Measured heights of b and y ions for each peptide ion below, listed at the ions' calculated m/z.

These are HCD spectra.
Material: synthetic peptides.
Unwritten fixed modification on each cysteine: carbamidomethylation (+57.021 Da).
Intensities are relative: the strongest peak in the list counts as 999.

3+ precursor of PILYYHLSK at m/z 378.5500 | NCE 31
147.113;250 y1
211.144;519 b2
234.145;410 y2
242.648;180 y4²⁺
324.179;70 y5²⁺
324.228;360 b3
347.229;509 y3
394.211;120 b6²⁺
405.711;250 y6²⁺
462.253;230 y7²⁺
484.288;559 y4
487.292;120 b4
518.795;40 y8²⁺
647.351;849 y5
787.414;50 b6
810.414;999 y6
923.499;220 y7

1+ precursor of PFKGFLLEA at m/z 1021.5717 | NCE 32
219.098;40 y2
245.128;569 b2
332.182;70 y3
373.223;659 b3
430.245;390 b4
577.313;539 b5
690.397;999 b6
777.451;400 y7
803.481;789 b7
924.519;80 y8
932.524;410 b8

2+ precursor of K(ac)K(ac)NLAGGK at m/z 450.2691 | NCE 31
147.113;270 y1
204.134;360 y2
261.156;999 y3
284.676;10 b4²⁺
320.195;30 b5²⁺
332.193;769 y4
341.218;500 b2
348.706;10 b6²⁺
365.216;40 y7²⁺
445.277;290 y5
455.261;410 b3
559.320;999 y6
568.345;220 b4
639.382;50 b5
696.404;20 b6
729.425;480 y7
753.425;20 b7

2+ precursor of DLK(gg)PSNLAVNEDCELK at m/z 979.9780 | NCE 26
260.197;20 y2
471.256;929 b3
549.270;30 y4
664.297;20 y5
744.854;130 y13²⁺
793.340;20 y6
865.923;310 y14²⁺
882.468;60 b7
907.383;150 y7
922.465;20 y15²⁺
953.505;30 b8
1006.451;80 y8
1052.573;50 b9
1077.488;130 y9
1190.572;50 y10
1304.615;30 y11
1391.647;30 y12
1488.700;999 y13

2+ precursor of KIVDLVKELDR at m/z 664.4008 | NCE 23
175.119;809 y1
242.186;170 b2
341.255;190 b3
403.230;110 y3
456.282;330 b4
494.277;200 y8²⁺
532.273;270 y4
543.811;999 y9²⁺
569.366;210 b5
600.353;759 y10²⁺
660.367;579 y5
668.434;280 b6
759.436;340 y6
796.529;130 b7
872.520;430 y7
987.547;440 y8
1086.615;609 y9
1153.683;450 b10
1199.699;160 y10

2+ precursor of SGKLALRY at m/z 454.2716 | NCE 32
145.061;40 b2
182.081;30 y1
273.156;110 b3
338.182;50 y2
363.735;40 b7²⁺
382.245;140 y6²⁺
386.240;200 b4
410.756;90 y7²⁺
451.266;140 y3
457.277;30 b5
522.303;809 y4
570.361;10 b6
635.388;999 y5
763.482;60 y6
820.504;20 y7

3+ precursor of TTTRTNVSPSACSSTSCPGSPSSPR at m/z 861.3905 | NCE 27
175.119;10 y1
203.103;10 b2
272.148;30 y5²⁺
272.172;110 y2
359.204;60 y3
392.701;210 y8²⁺
431.225;20 b8²⁺
446.236;20 y4
460.251;20 b4
472.716;90 y9²⁺
479.751;20 b9²⁺
523.267;20 b10²⁺
543.289;490 y5
558.786;30 b11²⁺
630.321;80 y6
638.801;50 b12²⁺
675.342;30 b6
682.317;20 b13²⁺
687.342;70 y7
725.833;10 b14²⁺
733.804;10 y14²⁺
774.410;270 b7
776.357;30 b15²⁺
784.395;999 y8
819.873;30 b16²⁺
861.365;140 y17²⁺
861.442;430 b8
899.888;40 b17²⁺
904.881;30 y18²⁺
944.425;260 y9
976.925;10 b19²⁺
1011.436;10 y20²⁺
1020.441;30 b20²⁺
1031.458;250 y10
1045.527;40 b10
1116.564;170 b11
1132.505;140 y11
1219.537;100 y12
1276.595;70 b12
1306.569;100 y13
1363.627;60 b13
1450.659;30 b14
1466.600;50 y14
1551.707;20 b15
1638.739;20 b16
1798.769;40 b17

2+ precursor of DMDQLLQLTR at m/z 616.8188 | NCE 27
175.119;120 y1
247.075;320 b2
276.167;250 y2
362.102;190 b3
389.251;290 y3
436.272;20 y7²⁺
490.160;230 b4
493.785;30 y8²⁺
517.309;639 y4
603.244;240 b5
630.393;999 y5
716.328;70 b6
743.477;549 y6
844.387;30 b7
871.536;210 y7
957.471;20 b8
986.563;440 y8

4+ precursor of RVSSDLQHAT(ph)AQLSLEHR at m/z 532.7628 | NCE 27
156.593;50 y2²⁺
175.119;60 y1
277.656;100 y4²⁺
312.178;200 y2
321.172;200 y5²⁺
377.714;140 y6²⁺
441.220;450 y3
448.214;70 y11³⁺
462.238;70 b8²⁺
477.262;40 y8²⁺
497.757;170 b9²⁺
525.582;90 b14³⁺
528.594;30 y13³⁺
545.268;250 b5
554.305;500 y4
588.264;50 b10²⁺
623.782;110 b11²⁺
641.337;839 y5
658.352;70 b6
671.817;90 y11²⁺
687.812;999 b12²⁺
735.846;40 y12²⁺
744.354;140 b13²⁺
754.421;260 y6
786.410;150 b7
923.469;40 b8

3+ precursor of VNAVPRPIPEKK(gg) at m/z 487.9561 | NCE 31
131.081;20 y1²⁺
214.119;230 b2
261.156;220 y1
285.156;180 b3
308.177;20 y4²⁺
389.251;80 y2
518.293;20 y3
539.822;999 y8²⁺
589.356;250 y9²⁺
615.346;210 y4
624.875;809 y10²⁺
681.896;769 y11²⁺
825.483;50 y6
1078.637;90 y8

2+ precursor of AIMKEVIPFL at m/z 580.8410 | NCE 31
132.102;130 y1
185.128;90 b2
279.170;250 y2
316.169;20 b3
376.223;889 y3
393.233;30 b7²⁺
441.760;60 b8²⁺
444.264;40 b4
489.307;60 y4
573.307;120 b5
672.375;450 b6
785.459;999 b7
882.512;20 b8
976.554;50 y8
1029.580;90 b9